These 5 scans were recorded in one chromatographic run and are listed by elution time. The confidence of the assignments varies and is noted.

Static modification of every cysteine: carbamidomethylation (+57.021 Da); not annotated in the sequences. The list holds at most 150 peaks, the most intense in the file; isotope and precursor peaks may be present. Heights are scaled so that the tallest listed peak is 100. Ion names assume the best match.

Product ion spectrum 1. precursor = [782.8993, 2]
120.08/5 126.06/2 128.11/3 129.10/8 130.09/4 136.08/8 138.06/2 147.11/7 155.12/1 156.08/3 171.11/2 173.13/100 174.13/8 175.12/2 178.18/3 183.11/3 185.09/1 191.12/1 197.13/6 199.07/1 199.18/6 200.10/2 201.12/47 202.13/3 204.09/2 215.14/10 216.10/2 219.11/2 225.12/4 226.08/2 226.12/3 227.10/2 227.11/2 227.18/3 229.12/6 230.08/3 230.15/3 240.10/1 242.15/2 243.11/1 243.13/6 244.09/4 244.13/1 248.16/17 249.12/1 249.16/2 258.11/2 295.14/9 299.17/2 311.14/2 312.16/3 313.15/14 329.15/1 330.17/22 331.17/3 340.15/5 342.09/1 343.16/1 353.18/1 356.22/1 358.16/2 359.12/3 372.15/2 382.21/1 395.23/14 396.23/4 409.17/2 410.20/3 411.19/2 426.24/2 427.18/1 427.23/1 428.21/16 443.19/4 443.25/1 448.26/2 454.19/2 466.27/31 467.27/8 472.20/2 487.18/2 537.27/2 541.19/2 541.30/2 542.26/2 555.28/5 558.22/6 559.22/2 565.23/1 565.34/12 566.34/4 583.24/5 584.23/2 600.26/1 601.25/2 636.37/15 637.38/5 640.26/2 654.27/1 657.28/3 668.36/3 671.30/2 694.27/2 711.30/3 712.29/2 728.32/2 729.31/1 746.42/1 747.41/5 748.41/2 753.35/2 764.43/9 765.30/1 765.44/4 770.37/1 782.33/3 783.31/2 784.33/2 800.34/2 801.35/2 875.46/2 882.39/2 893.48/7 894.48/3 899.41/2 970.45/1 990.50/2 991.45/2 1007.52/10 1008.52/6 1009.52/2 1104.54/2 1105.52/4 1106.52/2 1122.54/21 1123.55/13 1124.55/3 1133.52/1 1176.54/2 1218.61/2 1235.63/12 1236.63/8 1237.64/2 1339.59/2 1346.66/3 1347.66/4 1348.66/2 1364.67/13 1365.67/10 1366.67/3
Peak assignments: -
Potential peptides: no peptide assigned

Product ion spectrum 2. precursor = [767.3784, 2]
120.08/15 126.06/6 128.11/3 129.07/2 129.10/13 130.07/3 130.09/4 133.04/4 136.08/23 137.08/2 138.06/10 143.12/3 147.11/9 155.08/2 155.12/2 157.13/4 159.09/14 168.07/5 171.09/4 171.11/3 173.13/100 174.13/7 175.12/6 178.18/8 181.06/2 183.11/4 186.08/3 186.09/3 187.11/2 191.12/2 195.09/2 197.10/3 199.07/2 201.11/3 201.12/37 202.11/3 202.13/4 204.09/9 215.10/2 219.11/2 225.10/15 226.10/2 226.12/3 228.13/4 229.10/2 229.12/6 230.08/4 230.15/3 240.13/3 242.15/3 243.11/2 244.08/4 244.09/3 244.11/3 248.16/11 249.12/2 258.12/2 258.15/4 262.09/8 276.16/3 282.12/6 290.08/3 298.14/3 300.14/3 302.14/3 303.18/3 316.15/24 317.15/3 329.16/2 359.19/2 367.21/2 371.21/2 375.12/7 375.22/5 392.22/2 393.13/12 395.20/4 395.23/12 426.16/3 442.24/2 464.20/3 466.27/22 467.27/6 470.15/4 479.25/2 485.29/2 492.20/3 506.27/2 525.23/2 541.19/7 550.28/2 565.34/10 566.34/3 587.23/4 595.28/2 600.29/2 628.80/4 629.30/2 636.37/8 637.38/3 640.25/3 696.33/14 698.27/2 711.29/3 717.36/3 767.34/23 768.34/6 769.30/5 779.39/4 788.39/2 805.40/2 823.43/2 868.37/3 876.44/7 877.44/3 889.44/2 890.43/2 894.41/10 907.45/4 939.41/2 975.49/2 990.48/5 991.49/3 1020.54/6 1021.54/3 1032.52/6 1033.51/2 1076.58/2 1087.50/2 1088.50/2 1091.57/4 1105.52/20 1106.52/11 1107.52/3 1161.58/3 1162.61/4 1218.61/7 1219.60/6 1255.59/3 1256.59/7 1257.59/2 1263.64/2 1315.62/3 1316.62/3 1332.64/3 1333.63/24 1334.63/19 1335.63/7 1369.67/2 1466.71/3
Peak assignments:
m/z 147.11: y1 +K
m/z 248.16: y2 +T
m/z 395.23: y3 +F
m/z 466.27: y4 +A
m/z 565.34: y5 +V
m/z 636.37: y6 +A
m/z 990.48: y9 +NEQ[Ammonia-loss]
m/z 1105.52: y10 +D
m/z 1218.61: y11 +L
m/z 1333.63: y12 +D
m/z 201.12: b2 +TV
m/z 316.15: b3 +D
m/z 129.10: y1-H2O
m/z 130.09: y1-NH3
m/z 230.15: y2-H2O
m/z 1315.62: y12-H2O
m/z 183.11: b2-H2O
m/z 298.14: b3-H2O
m/z 173.13: a2
m/z 143.12: int. AV-CO
m/z 171.11: int. AV
m/z 187.11: int. VD-CO
m/z 191.12: int. AF-CO
m/z 215.10: int. VD
m/z 219.11: int. AF
m/z 229.12: int. DL
m/z 230.08: int. DN
m/z 242.15: int. AVA
m/z 244.09: int. NE
m/z 249.12: int. FT
m/z 426.16: int. NEQ[Ammonia-loss]A
m/z 470.15: int. DNEQ[Ammonia-loss]
m/z 120.08: imm. F
m/z 174.13: a2 isotope
m/z 202.13: b2 isotope
m/z 317.15: b3 isotope
m/z 467.27: y4 isotope
m/z 566.34: y5 isotope
m/z 637.38: y6 isotope
m/z 991.49: y9 isotope
m/z 1106.52: y10 isotope
m/z 1107.52: y10 2nd isotope
m/z 1219.60: y11 isotope
m/z 1316.62: y12-H2O isotope
m/z 1334.63: y12 isotope
m/z 1335.63: y12 2nd isotope
Potential peptides: {"TVDLDNEQ[Ammonia-loss]AVAFTK": "60%", "TVDLDN[Ammonia-loss]EQAVAFTK": "15%", "none of these": "25%"}

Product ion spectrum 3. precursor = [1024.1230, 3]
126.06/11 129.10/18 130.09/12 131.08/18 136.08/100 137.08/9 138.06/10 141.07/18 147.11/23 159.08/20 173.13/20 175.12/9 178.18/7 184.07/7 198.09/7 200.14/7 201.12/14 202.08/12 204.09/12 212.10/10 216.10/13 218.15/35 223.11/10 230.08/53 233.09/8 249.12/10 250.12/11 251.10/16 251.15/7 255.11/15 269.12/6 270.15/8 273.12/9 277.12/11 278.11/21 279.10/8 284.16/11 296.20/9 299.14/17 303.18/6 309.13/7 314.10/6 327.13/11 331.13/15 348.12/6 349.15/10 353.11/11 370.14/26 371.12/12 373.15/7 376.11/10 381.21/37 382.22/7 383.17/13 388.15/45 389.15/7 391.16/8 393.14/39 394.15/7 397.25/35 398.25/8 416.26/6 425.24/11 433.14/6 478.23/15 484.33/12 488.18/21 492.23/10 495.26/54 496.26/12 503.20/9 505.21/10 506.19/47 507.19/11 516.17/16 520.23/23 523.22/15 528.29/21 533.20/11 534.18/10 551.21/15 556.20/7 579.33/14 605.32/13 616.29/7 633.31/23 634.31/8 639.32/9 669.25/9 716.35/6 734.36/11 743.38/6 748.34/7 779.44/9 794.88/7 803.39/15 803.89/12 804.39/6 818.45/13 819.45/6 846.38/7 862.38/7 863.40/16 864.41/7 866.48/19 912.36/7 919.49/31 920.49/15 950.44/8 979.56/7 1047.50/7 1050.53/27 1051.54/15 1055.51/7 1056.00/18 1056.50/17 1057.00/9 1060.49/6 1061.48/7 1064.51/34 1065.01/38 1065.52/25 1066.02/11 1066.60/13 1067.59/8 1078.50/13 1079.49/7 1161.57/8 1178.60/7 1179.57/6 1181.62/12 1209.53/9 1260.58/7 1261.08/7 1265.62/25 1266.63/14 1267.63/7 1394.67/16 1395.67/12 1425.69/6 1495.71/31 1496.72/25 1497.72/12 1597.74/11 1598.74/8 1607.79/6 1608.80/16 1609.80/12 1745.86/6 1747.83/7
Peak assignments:
m/z 147.11: y1 +K
m/z 218.15: y2 +A
m/z 381.21: y3 +Y
m/z 495.26: y4 +N
m/z 818.45: y7 +D[Dehydrated]LI
m/z 919.49: y8 +T
m/z 1050.53: y9 +M
m/z 1178.60: y10 +Q
m/z 1265.62: y11 +S
m/z 633.31: y11++
m/z 1394.67: y12 +E
m/z 1495.71: y13 +T
m/z 1608.80: y14 +L
m/z 1745.86: y15 +H
m/z 1064.51: y19++
m/z 1260.58: y22++ +YND
m/z 159.08: b2 +GT
m/z 273.12: b3 +N
m/z 388.15: b4 +D
m/z 551.21: b5 +Y
m/z 129.10: y1-H2O
m/z 130.09: y1-NH3
m/z 200.14: y2-H2O
m/z 201.12: y2-NH3
m/z 478.23: y4-NH3
m/z 1161.57: y10-NH3
m/z 1055.51: y19-H2O++
m/z 1056.00: y19-NH3++
m/z 141.07: b2-H2O
m/z 255.11: b3-H2O
m/z 370.14: b4-H2O
m/z 371.12: b4-NH3
m/z 533.20: b5-H2O
m/z 534.18: b5-NH3
m/z 131.08: a2
m/z 523.22: a5
m/z 198.09: int. TN-H2O
m/z 202.08: int. ND-CO
m/z 212.10: int. PN
m/z 216.10: int. TN
m/z 230.08: int. ND
m/z 250.12: int. YN-CO
m/z 251.10: int. DY-CO
m/z 251.15: int. HL
m/z 269.12: int. PNG
m/z 278.11: int. YN
m/z 279.10: int. DY
m/z 299.14: int. YY-CO
m/z 309.13: int. GNH
m/z 327.13: int. YY
m/z 331.13: int. TND
m/z 349.15: int. NYA
m/z 383.17: int. PNGN
m/z 393.14: int. NDY
m/z 425.24: int. TD[Dehydrated]LI
m/z 520.23: int. PNGNH
m/z 556.20: int. NDYY
m/z 136.08: imm. Y
m/z 137.08: imm. Y isotope
m/z 382.22: y3 isotope
m/z 389.15: b4 isotope
m/z 394.15: int. NDY isotope
m/z 496.26: y4 isotope
m/z 819.45: y7 isotope
m/z 920.49: y8 isotope
m/z 1051.54: y9 isotope
m/z 1056.50: y19-NH3++ isotope
m/z 1057.00: y19-NH3++ 2nd isotope
m/z 1065.01: y19++ isotope
m/z 1065.52: y19++ 2nd isotope
m/z 1066.02: y19++ 3rd isotope
m/z 1261.08: y22++ isotope
m/z 1266.63: y11 isotope
m/z 1267.63: y11 2nd isotope
m/z 1395.67: y12 isotope
m/z 1496.72: y13 isotope
m/z 1497.72: y13 2nd isotope
m/z 1609.80: y14 isotope
Potential peptides: {"GTNDYYNDPNGNHLTESQMTD[Dehydrated]LINYAK": "85%", "none of these": "15%"}

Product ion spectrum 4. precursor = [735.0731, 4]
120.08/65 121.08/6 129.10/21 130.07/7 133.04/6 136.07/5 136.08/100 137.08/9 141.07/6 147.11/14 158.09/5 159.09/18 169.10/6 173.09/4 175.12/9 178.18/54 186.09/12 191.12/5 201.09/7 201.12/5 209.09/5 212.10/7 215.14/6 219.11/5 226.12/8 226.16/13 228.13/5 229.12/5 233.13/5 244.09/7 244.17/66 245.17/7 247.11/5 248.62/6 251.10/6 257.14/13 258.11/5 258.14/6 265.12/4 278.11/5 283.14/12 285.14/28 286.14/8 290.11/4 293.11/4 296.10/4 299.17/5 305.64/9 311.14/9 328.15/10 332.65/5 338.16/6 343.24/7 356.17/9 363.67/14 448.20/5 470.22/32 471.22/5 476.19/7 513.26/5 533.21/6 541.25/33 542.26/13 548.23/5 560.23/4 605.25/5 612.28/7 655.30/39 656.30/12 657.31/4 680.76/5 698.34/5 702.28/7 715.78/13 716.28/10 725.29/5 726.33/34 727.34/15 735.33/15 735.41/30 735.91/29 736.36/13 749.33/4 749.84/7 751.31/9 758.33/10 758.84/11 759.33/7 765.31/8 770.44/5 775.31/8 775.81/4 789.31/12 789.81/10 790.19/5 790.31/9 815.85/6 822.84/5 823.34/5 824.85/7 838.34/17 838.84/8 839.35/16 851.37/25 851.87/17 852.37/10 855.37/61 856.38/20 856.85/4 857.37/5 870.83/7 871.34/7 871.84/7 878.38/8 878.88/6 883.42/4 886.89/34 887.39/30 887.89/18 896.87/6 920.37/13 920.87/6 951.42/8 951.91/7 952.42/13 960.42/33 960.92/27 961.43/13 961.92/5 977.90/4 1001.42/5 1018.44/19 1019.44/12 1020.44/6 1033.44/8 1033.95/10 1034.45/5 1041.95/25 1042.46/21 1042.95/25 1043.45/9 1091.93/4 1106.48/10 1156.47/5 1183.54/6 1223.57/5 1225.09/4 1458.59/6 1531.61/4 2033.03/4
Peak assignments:
m/z 147.11: y1 +K
m/z 244.17: y2 +P
m/z 343.24: y3 +V
m/z 770.44: y7
m/z 612.28: y11++
m/z 758.33: y13++ +YE
m/z 815.85: y14++ +D
m/z 851.37: y15++ +A
m/z 886.89: y16++ +A
m/z 960.42: y17++ +F
m/z 1041.95: y18++ +Y
m/z 1106.48: y19++ +E
m/z 285.14: b2 +HF
m/z 356.17: b3 +A
m/z 470.22: b4 +N
m/z 541.25: b5 +A
m/z 655.30: b6 +N
m/z 328.15: b6++
m/z 726.33: b7 +A
m/z 363.67: b7++
m/z 855.37: b8 +E
m/z 1018.44: b9 +Y
m/z 129.10: y1-H2O
m/z 226.16: y2-H2O
m/z 749.33: y13-H2O++
m/z 878.38: y16-NH3++
m/z 951.42: y17-H2O++
m/z 1033.44: y18-NH3++
m/z 338.16: b3-H2O
m/z 838.34: b8-NH3
m/z 1001.42: b9-NH3
m/z 257.14: a2
m/z 513.26: a5
m/z 698.34: a7
m/z 158.09: int. AN-CO
m/z 173.09: int. AE-CO
m/z 186.09: int. AN
m/z 191.12: int. FA-CO
m/z 201.09: int. AE
m/z 201.12: int. EV-CO
m/z 219.11: int. FA
m/z 228.13: int. LN
m/z 229.12: int. EV
m/z 244.09: int. NE
m/z 258.11: int. AAD
m/z 265.12: int. EY-CO
m/z 283.14: int. YF-CO
m/z 293.11: int. EY
m/z 299.17: int. ALN
m/z 311.14: int. YF
m/z 120.08: imm. F
m/z 136.08: imm. Y
m/z 121.08: imm. F isotope
m/z 137.08: imm. Y isotope
m/z 245.17: y2 isotope
m/z 286.14: b2 isotope
m/z 471.22: b4 isotope
m/z 542.26: b5 isotope
m/z 656.30: b6 isotope
m/z 657.31: b6 2nd isotope
m/z 727.34: b7 isotope
m/z 749.84: y13-H2O++ isotope
m/z 758.84: y13++ isotope
m/z 759.33: y13++ 2nd isotope
m/z 839.35: b8-NH3 isotope
m/z 851.87: y15++ isotope
m/z 852.37: y15++ 2nd isotope
m/z 856.38: b8 isotope
m/z 878.88: y16-NH3++ isotope
m/z 887.39: y16++ isotope
m/z 887.89: y16++ 2nd isotope
m/z 951.91: y17-H2O++ isotope
m/z 952.42: y17-H2O++ 2nd isotope
m/z 960.92: y17++ isotope
m/z 961.43: y17++ 2nd isotope
m/z 1019.44: b9 isotope
m/z 1033.95: y18-NH3++ isotope
m/z 1034.45: y18-NH3++ 2nd isotope
m/z 1042.46: y18++ isotope
m/z 1042.95: y18++ 2nd isotope
m/z 1043.45: y18++ 3rd isotope
Potential peptides: {"HFANANAEYFAADYESAEQALNEVPK plus a calcium ion in place of two protons (+37.947 Da), site not determined": "90%"}

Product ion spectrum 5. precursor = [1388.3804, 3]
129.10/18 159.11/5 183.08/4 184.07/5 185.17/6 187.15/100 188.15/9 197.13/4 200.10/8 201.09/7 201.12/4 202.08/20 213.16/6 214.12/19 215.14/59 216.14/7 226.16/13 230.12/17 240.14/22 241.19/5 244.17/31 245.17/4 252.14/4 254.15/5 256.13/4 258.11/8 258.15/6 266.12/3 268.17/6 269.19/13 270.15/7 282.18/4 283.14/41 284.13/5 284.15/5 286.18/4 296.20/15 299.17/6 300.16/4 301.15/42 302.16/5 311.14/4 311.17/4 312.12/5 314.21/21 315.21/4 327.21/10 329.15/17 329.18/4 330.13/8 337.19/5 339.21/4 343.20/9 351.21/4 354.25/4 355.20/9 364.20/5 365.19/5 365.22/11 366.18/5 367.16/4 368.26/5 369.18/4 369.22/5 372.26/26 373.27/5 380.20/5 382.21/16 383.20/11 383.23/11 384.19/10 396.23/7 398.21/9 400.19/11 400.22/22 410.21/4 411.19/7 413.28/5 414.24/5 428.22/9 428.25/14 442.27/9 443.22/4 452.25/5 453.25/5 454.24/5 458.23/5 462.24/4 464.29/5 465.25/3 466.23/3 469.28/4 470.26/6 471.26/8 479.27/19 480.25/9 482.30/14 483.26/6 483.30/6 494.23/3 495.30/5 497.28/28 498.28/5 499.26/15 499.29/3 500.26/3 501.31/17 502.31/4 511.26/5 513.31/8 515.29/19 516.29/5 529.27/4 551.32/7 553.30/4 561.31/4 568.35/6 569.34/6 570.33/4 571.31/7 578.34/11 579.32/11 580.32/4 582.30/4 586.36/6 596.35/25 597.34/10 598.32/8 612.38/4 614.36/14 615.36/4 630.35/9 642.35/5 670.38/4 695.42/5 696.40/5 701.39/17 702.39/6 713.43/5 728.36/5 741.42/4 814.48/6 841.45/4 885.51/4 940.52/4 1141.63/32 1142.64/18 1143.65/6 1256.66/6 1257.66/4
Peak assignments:
m/z 244.17: y2 +PK
m/z 372.26: y3 +K
m/z 501.31: y4 +E
m/z 630.35: y5 +E
m/z 701.39: y6 +A
m/z 814.48: y7 +I
m/z 885.51: y8 +A
m/z 1141.63: y11 +GQA
m/z 1256.66: y12 +N[Deamidated]
m/z 215.14: b2 +TL
m/z 314.21: b3 +V
m/z 428.25: b4 +N
m/z 515.29: b5 +S
m/z 614.36: b6 +V
m/z 713.43: b7 +V
m/z 129.10: y1-H2O
m/z 226.16: y2-H2O
m/z 354.25: y3-H2O
m/z 470.26: y9-NH3++
m/z 197.13: b2-H2O
m/z 296.20: b3-H2O
m/z 497.28: b5-H2O
m/z 596.35: b6-H2O
m/z 695.42: b7-H2O
m/z 696.40: b7-NH3
m/z 187.15: a2
m/z 586.36: a6
m/z 240.14: int. VGT-H2O
m/z 258.15: int. VGT
m/z 268.17: int. SVV-H2O
m/z 283.14: int. VNS-H2O
m/z 286.18: int. SVV
m/z 299.17: int. VAQ
m/z 300.16: int. EAV
m/z 301.15: int. VNS
m/z 311.14: int. AQE-H2O
m/z 311.17: int. VTQ-H2O
m/z 312.12: int. AEE-H2O
m/z 327.21: int. LVN
m/z 329.15: int. AQE
m/z 329.18: int. VTQ
m/z 330.13: int. AEE
m/z 337.19: int. EKP-H2O
m/z 343.20: int. TQI
m/z 355.20: int. EKP
m/z 400.19: int. AQEA
m/z 400.22: int. VNSV
m/z 414.24: int. LVNS
m/z 428.22: int. VAQE
m/z 442.27: int. VTQI
m/z 443.22: int. IAEE
m/z 458.23: int. AEEK
m/z 188.15: a2 isotope
m/z 216.14: b2 isotope
m/z 245.17: y2 isotope
m/z 284.15: int. VNS-H2O isotope
m/z 302.16: int. VNS isotope
m/z 315.21: b3 isotope
m/z 373.27: y3 isotope
m/z 498.28: b5-H2O isotope
m/z 502.31: y4 isotope
m/z 516.29: b5 isotope
m/z 615.36: b6 isotope
m/z 702.39: y6 isotope
m/z 1142.64: y11 isotope
m/z 1143.65: y11 2nd isotope
m/z 1257.66: y12 isotope
Potential peptides: {"TLVNSVVAQEAVTQIVEVGTMVTHVGDEN[Deamidated]GQAAIAEEKPK": "90%"}

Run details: Proteolysis was carried out with trypsin. Setup: Orbitrap Fusion Lumos, HCD.